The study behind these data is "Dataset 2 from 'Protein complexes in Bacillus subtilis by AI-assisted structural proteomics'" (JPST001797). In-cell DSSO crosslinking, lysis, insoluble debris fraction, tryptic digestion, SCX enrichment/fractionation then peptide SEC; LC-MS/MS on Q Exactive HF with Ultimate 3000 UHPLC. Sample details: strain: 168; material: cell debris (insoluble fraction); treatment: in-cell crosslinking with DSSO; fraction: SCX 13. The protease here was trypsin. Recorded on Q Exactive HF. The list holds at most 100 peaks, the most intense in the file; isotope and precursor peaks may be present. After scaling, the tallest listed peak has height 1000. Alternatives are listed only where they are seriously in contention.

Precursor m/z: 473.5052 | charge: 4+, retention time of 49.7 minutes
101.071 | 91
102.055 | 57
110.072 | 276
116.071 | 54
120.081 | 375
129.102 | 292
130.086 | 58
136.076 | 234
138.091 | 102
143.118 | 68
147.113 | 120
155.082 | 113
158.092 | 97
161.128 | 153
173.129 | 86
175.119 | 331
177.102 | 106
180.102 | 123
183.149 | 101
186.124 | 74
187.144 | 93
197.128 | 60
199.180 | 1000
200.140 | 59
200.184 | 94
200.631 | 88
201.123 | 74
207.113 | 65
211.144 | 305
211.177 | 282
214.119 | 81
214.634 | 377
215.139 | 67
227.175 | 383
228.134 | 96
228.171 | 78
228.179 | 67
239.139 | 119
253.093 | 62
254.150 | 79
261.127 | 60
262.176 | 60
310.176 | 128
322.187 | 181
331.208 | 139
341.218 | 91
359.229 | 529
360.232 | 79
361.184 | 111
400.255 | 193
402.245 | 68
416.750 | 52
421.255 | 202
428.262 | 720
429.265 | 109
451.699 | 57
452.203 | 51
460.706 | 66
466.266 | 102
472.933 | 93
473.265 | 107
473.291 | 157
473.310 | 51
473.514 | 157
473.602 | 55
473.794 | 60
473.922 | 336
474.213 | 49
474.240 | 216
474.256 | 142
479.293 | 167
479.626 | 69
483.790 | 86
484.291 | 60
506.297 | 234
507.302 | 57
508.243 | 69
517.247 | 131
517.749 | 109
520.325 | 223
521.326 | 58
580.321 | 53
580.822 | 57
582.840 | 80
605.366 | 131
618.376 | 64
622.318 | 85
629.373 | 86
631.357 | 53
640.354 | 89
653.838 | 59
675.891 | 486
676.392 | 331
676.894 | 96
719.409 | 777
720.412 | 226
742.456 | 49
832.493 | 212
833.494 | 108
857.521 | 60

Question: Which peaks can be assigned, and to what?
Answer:
* 175.12 = y1
* 322.19 = y2
* 421.26 = y3
* 520.33 = y4
* 460.71 = b7²⁺
* 517.25 = b8²⁺
* 622.32 = b10²⁺
* 158.09 = y1-NH3
* 631.36 = y5-NH3
* 451.70 = b7-H2O²⁺
* 508.24 = b8-H2O²⁺
* 102.06 = a1
* 101.07 = immonium Q
* 110.07 = immonium H
* 120.08 = immonium F
* 452.20 = b7-H2O²⁺ M+1
* 517.75 = b8²⁺ M+1
* 521.33 = y4 M+1

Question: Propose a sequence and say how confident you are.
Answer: EQHQIHM[Oxidation]IPLQVVFR
Chance of being right: 99%

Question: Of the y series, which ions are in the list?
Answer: y1, y2, y3 and y4.

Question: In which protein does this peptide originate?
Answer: Protein DegV (degV, P32436), residues 19 to 33.